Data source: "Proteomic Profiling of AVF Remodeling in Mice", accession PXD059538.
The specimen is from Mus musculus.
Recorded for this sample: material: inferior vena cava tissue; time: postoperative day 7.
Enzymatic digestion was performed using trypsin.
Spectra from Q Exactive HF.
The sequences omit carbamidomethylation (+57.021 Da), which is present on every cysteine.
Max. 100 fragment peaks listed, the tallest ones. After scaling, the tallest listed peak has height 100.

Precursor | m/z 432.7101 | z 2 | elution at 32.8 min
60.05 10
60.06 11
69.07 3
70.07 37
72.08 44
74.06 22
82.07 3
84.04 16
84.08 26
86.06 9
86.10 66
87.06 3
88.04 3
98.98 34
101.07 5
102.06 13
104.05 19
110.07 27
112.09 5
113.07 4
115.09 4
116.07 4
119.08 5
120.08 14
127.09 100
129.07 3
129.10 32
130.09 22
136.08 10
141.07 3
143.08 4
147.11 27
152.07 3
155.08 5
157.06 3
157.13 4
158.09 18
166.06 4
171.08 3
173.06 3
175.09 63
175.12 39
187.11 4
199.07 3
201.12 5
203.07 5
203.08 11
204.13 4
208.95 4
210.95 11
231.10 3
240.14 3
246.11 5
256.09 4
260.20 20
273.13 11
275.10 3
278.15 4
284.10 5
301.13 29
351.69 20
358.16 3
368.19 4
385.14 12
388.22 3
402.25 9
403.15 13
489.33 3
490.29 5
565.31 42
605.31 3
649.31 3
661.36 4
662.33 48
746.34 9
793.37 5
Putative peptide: AMGDTEIK - very strong
PTMs: none
Theoretical neutral mass: 863.4059 Da
Mass error: -0.3 ppm
Intensity explained: 39%
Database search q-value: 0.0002
Protein match: Coatomer subunit beta' (Copb2, O55029)
Organism: Mus musculus
Neutral mass: 863.406 Da
Order not fixed by the main ion series: T5-E6
Explained peaks: 74.06 (immonium T), 84.04 (immonium E-18), 84.08 (immonium K-17), 86.10 (immonium L/I), 88.04 (immonium D), 102.06 (immonium E), 104.05 (immonium M), 129.10 (y(1)-18), 130.09 (y(1)-17), 147.11 (y(1)), 175.09 (a(2)), 203.08 (b(2)), 260.20 (y(2)), 403.15 (internal GDTE), 490.29 (y(4)), 605.31 (y(5)), 662.33 (y(6)), 793.37 (y(7))